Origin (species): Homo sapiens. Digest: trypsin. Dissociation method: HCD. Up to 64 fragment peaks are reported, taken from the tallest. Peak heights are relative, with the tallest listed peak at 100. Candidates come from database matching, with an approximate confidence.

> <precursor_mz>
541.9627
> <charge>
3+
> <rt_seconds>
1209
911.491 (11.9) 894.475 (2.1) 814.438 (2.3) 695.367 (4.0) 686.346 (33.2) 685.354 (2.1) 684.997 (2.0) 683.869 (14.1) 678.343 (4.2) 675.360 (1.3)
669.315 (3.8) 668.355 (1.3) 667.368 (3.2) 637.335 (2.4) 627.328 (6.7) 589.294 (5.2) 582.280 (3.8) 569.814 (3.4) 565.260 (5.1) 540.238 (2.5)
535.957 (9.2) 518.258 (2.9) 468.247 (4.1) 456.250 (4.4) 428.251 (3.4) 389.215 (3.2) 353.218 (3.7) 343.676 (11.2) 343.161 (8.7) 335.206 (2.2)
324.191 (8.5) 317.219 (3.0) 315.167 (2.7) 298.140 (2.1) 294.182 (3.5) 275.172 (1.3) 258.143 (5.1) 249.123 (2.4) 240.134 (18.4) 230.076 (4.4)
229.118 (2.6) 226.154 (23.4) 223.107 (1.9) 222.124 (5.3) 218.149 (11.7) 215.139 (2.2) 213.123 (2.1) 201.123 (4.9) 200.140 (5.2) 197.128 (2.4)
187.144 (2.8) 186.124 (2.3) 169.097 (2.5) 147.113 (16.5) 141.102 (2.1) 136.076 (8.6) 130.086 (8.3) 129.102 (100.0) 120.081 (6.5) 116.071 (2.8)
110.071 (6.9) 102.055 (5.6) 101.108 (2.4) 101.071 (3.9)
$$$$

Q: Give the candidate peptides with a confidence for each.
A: EKLDNLPKPAENQK [99%]

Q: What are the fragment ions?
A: y1-H2O 129.102, y6 686.346, int(PK) 226.154, b2-H2O 240.134, y1 147.113, y12^2 683.869, y8 911.491, y6^2 343.676, parent-H2O^3 535.957, int(LDN) 343.161, y1-NH3 130.086, y11^2 627.328, a1 102.055, y5 589.294, b2 258.143, int(LD-CO) 201.123, y8^2 456.250, int(DN) 230.076, b4-H2O 468.247, b6-H2O 695.367, immonium Q 101.071, b5-H2O 582.280, y6-NH3 669.315, b3-H2O 353.218, y10^2 569.814, y3 389.215, y4 518.258, int(LD) 229.118, int(PAENQ) 540.238, int(PA) 169.097, immonium K 101.108, y7 814.438, int(PAE) 298.140, y8-NH3 894.475, int(PA-CO) 141.102, y2 275.172, b12^2 675.360

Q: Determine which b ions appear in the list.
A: b2 and b12.

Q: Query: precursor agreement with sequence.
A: The computed m/z is 541.9615; the error is therefore +2.1 ppm.